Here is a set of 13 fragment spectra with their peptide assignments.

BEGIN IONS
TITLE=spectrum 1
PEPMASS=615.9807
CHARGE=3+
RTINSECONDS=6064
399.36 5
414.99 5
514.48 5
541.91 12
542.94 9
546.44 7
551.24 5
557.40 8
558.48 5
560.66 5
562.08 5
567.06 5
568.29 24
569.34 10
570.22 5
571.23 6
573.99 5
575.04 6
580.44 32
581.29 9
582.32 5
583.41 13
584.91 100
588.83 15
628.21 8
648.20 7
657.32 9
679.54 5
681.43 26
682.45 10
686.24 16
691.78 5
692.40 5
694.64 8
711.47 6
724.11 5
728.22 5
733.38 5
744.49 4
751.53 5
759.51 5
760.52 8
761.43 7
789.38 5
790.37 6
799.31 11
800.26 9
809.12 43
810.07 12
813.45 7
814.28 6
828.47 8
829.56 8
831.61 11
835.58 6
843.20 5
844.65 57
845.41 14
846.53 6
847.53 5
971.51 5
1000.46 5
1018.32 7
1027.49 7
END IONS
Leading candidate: SAAPHPGDIGDFINEGLK(+8)
P(correct): 99%
Assignments:
844.65  y16++
809.12  y15++
681.43  y6
568.29  y5
583.41  b12++
569.34  y5 isotope
682.45  y6 isotope
828.47  y7
760.52  y14++
1018.32  b11
733.38  b8

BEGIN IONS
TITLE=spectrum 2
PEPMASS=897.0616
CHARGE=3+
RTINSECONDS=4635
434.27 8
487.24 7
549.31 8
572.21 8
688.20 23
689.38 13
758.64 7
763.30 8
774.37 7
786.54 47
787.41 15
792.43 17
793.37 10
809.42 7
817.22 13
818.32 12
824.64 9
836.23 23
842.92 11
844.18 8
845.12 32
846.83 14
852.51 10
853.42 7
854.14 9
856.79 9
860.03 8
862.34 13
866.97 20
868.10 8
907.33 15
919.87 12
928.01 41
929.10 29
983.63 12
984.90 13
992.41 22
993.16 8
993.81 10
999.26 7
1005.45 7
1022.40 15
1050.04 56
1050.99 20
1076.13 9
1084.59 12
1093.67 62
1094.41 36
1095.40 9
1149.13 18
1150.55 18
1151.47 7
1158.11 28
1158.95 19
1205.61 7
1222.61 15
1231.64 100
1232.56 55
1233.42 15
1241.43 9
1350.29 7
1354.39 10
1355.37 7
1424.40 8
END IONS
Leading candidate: QVFESDEAPDGNSYQDDQDDLK(+8)R(+10)
P(correct): 99%
Assignments:
1231.64  y21++
1093.67  y19++
1050.04  y18++
786.54  y13++
928.01  y16++
1158.11  y20++
688.20  b6-H2O
992.41  y17++
1150.55  y9
1149.13  y20-H2O++
792.43  y6
1022.40  y8
907.33  y7
1222.61  y21-H2O++
817.22  b7-H2O
689.38  b6-H2O isotope
1084.59  y19-H2O++
793.37  y6 isotope
549.31  y4
434.27  y3
844.18  y14++
1151.47  y9 isotope
774.37  y6-H2O
487.24  b4-NH3
1005.45  y8-NH3

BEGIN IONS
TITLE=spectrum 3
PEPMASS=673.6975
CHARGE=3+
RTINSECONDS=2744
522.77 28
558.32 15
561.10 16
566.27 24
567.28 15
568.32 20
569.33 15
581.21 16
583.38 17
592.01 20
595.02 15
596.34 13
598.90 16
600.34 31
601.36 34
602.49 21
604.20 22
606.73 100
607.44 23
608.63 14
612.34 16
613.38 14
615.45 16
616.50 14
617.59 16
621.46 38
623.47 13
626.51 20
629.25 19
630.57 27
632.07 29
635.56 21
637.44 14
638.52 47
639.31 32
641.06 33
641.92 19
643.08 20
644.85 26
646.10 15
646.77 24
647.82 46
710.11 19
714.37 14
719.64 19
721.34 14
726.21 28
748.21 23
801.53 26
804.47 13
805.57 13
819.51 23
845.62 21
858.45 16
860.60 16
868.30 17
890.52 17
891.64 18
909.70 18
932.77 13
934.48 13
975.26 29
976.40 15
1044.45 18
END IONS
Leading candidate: R(+10)YPSSISSSPQK(+8)DLTQAK(+8)
P(correct): 98%
Assignments:
601.36  b5
522.77  y9++
801.53  y7-H2O or b7
819.51  y7
845.62  y16++
568.32  y5
710.11  y13++
714.37  b6

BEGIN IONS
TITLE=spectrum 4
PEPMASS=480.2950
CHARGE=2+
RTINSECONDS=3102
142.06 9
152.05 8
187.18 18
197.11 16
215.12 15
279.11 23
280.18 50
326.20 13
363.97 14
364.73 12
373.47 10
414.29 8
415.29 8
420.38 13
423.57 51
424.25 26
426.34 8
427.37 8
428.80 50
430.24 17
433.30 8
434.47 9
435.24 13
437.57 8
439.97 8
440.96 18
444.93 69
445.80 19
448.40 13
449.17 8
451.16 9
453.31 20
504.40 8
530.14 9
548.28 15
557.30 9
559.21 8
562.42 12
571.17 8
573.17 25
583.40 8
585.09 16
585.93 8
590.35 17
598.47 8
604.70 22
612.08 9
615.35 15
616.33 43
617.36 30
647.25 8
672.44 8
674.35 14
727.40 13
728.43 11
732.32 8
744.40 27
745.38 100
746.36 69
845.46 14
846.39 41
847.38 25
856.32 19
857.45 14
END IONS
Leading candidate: LTEWFK(+4)K(+4)
P(correct): 98%
Assignments:
745.38  y5
423.57  y6++
616.33  y4
846.39  y6
847.38  y6 isotope
187.18  a2
430.24  y3
197.11  b2-H2O
215.12  b2
326.20  b3-H2O
727.40  y5-H2O
530.14  b4
598.47  y4-H2O

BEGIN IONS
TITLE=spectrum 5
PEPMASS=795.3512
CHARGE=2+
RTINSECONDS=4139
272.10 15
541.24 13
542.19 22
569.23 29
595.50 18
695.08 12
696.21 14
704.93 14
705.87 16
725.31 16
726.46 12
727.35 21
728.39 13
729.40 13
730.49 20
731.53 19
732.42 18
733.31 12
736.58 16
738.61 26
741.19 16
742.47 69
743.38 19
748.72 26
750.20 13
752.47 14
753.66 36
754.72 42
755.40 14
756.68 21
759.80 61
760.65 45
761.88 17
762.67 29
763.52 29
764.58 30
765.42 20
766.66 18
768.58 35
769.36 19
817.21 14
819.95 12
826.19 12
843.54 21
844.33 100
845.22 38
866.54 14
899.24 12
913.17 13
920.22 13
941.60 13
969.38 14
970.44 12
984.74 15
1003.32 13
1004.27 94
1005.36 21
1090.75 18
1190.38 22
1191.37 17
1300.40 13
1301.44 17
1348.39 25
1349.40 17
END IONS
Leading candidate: QLSAWC(cam)GPSSEDSR(+10)
P(correct): 85%
Other candidates: something else, 15%
Assignments:
844.33  y8
1004.27  y9
845.22  y8 isotope
569.23  b5-NH3
1348.39  y12
1190.38  y10
1005.36  y9 isotope
1349.40  y12 isotope
1301.44  b12-NH3
1191.37  y10 isotope
272.10  y2
969.38  b9-H2O
1300.40  b12-H2O

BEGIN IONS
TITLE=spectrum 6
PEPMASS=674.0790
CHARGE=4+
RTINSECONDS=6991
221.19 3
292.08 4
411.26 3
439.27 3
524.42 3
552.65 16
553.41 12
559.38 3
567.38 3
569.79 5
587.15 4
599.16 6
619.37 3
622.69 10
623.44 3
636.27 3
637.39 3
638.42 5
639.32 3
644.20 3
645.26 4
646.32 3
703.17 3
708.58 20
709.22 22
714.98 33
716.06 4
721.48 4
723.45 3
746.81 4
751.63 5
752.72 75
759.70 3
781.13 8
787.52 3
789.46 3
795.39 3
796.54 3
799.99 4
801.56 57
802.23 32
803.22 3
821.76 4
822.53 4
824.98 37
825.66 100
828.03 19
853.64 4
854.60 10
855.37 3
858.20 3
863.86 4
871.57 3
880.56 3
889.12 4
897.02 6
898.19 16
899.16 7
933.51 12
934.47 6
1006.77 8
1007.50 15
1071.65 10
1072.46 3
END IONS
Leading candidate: GYAFIEFASFEDAK(+8)EALNSC(cam)NK(+8)R(+10)
P(correct): 99%
Assignments:
752.72  y19+++
801.56  y20+++
824.98  y21+++
708.58  y18-H2O+++
828.03  b7
898.19  y15++
933.51  y16++
854.60  y14++
1071.65  y18++
622.69  y16+++ or b11-H2O++
292.08  b3

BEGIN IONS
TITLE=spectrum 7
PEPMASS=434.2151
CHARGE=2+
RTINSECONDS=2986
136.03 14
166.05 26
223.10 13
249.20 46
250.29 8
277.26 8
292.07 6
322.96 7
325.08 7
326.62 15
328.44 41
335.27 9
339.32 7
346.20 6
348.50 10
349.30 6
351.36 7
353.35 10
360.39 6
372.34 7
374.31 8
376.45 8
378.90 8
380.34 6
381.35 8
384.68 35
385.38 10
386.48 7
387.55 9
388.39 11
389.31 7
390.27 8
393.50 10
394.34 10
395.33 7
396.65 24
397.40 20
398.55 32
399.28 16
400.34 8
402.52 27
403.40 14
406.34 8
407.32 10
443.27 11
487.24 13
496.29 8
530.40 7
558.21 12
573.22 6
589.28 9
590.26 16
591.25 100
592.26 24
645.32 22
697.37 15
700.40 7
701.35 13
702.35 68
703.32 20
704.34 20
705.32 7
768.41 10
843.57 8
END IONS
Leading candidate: YLR(+10)DSGF
P(correct): 99%
Assignments:
591.25  y5
702.35  b6
249.20  a2
166.05  y1
592.26  y5 isotope
645.32  b5
703.32  b6 isotope
704.34  y6
223.10  y2
558.21  b4
443.27  b3
277.26  b2
705.32  y6 isotope
292.07  y3-H2O
573.22  y5-H2O

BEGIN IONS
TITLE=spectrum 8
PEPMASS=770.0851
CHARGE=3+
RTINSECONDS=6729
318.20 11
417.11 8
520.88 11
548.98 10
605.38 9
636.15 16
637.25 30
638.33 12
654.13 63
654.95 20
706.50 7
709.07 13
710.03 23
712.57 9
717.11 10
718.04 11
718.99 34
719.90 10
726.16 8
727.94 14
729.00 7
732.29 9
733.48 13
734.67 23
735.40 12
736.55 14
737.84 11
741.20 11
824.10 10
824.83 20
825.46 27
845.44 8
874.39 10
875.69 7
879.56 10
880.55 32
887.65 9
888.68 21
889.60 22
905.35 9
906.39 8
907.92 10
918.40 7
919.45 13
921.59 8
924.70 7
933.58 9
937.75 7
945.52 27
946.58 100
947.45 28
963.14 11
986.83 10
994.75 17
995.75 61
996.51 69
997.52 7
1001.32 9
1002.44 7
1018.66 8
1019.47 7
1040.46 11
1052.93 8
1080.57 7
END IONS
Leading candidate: M(ox)GLVDQLVEPLGPGLK(+8)PPEER(+10)
P(correct): 99%
Assignments:
946.58  y17++
996.51  y18++
654.13  y12++
718.99  y13++
637.25  y5
825.46  y15++
638.33  y5 isotope
318.20  b3
1040.46  y9
520.88  y9++
1001.32  b9
933.58  b18++
417.11  b4
1052.93  y19++
1002.44  b9 isotope
937.75  y17-H2O++
924.70  b18-H2O++

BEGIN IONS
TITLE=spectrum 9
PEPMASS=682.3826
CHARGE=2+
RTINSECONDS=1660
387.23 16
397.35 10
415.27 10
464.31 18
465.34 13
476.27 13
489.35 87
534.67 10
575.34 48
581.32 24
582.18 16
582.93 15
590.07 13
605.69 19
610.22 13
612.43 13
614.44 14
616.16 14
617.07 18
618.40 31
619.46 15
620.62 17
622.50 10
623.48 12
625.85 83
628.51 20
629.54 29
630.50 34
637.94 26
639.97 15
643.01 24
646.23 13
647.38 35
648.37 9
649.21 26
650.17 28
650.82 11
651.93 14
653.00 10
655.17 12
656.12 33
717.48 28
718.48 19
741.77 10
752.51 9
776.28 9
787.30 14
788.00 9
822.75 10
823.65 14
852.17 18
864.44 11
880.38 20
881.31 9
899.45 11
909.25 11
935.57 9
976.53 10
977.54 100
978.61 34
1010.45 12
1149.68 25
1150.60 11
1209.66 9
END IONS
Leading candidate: ITGDPYK(+8)VQQAK(+8)
P(correct): 99%
Assignments:
977.54  y8
489.35  y8++
625.85  y11++
575.34  y10++
647.38  b6
978.61  y8 isotope
717.48  y6
1149.68  y10
581.32  y5
880.38  y7
464.31  y4-H2O
387.23  b4
1010.45  b9
1150.60  y10 isotope
864.44  b8-H2O
1209.66  b11
648.37  b6 isotope
881.31  y7 isotope

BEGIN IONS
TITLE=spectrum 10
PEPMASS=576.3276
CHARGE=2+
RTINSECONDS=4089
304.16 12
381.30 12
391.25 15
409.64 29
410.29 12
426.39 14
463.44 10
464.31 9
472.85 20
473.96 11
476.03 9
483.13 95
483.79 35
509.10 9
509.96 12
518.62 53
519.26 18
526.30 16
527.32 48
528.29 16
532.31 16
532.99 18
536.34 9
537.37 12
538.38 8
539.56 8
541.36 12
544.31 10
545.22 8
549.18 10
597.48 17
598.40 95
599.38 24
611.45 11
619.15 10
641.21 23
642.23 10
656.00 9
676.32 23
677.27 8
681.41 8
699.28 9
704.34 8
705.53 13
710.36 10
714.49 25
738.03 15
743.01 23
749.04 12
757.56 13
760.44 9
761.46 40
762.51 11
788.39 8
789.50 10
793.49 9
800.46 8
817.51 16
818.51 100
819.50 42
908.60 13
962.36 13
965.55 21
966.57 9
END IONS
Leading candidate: DAFGYATLK(+4)R(+6)
P(correct): 99%
Assignments:
818.51  y7
598.40  y5
483.13  y8++
518.62  y9++
527.32  y4
819.50  y7 isotope
761.46  y6
599.38  y5 isotope
965.55  y8
528.29  y4 isotope
391.25  b4
426.39  y3
381.30  y6++
762.51  y6 isotope
966.57  y8 isotope
800.46  y7-H2O

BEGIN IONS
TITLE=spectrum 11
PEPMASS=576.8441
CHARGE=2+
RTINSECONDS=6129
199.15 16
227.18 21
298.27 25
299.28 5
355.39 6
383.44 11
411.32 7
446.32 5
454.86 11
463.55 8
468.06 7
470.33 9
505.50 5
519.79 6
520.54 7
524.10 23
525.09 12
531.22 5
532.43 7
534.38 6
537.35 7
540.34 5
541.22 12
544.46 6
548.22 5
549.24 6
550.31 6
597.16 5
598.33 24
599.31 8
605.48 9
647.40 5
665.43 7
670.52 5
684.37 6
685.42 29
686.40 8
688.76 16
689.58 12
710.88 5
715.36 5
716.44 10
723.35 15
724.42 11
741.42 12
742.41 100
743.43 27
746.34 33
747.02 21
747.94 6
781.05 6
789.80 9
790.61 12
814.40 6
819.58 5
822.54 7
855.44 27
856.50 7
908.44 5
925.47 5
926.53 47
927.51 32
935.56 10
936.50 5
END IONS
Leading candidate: LLALGSGAWVR(+10)
P(correct): 99%
Assignments:
742.41  y7
926.53  y9
927.51  y9 isotope
685.42  y6
855.44  y8
743.43  y7 isotope
298.27  b3
598.33  y5
227.18  b2
199.15  a2
541.22  y4
470.33  y3
686.40  y6 isotope
599.31  y5 isotope
665.43  b8-H2O
537.35  b6-H2O
411.32  b4
856.50  y8 isotope
908.44  y9-H2O

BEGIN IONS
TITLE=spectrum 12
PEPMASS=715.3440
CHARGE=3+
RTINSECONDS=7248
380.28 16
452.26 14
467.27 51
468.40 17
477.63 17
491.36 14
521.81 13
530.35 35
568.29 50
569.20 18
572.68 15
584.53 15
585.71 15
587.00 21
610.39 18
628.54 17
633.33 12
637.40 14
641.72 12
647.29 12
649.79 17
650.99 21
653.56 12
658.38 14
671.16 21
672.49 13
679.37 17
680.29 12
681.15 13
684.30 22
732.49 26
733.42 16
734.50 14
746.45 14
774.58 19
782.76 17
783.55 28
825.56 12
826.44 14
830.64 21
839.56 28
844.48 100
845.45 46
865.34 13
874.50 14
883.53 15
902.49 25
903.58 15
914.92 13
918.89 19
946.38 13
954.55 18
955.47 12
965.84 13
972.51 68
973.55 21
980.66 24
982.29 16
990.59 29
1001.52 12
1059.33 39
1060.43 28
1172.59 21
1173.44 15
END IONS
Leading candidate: YHDLEC(cam)QLIQEFTSAQR(+6)
P(correct): 99%
Assignments:
844.48  y7
972.51  y8
467.27  y4
568.29  y5
845.45  y7 isotope
1059.33  b8
530.35  b8++
839.56  b13++
1060.43  b8 isotope
650.99  b10++
587.00  b9++
973.55  y8 isotope
1172.59  b9
918.89  b15++
569.20  y5 isotope
468.40  y4 isotope
380.28  y3
1173.44  b9 isotope
658.38  b5
826.44  y7-H2O
946.38  b7

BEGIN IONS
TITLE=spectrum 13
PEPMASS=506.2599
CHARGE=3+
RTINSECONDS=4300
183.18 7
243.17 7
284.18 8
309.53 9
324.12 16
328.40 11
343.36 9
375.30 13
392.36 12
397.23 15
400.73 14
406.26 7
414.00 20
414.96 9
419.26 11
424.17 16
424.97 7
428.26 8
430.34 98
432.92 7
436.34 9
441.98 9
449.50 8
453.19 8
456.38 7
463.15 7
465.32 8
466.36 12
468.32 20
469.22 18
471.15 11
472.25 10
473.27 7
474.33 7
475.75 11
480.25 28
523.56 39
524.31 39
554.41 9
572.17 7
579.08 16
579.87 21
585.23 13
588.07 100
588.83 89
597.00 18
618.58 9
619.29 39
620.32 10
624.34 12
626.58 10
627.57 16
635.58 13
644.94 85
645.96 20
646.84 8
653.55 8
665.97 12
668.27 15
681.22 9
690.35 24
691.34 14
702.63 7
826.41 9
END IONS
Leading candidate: EVLEDFAEDGEK(+4)K(+4)
P(correct): 99%
Assignments:
588.07  y10++
430.34  y11+++
644.94  y11++
523.56  y9++
324.12  b3-H2O
466.36  y8++
471.15  b4
453.19  b4-H2O

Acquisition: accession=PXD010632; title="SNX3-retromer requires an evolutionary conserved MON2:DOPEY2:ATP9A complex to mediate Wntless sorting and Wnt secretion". The sample was obtained from Homo sapiens. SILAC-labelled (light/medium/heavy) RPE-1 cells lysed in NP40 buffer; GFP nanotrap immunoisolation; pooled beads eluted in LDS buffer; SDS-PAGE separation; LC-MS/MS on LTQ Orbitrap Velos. Experimental condition: strain: RPE-1; material: cell lysate; extract: GFP nanotrap immunoprecipitation; silac channels: GFP (light), GFP-SNX3 (medium), GFP-SNX12 (heavy). Enzyme used for proteolysis: trypsin. Measured on LTQ Orbitrap Velos (CID). Fragments were measured at unit resolution, so match them within 0.5 m/z.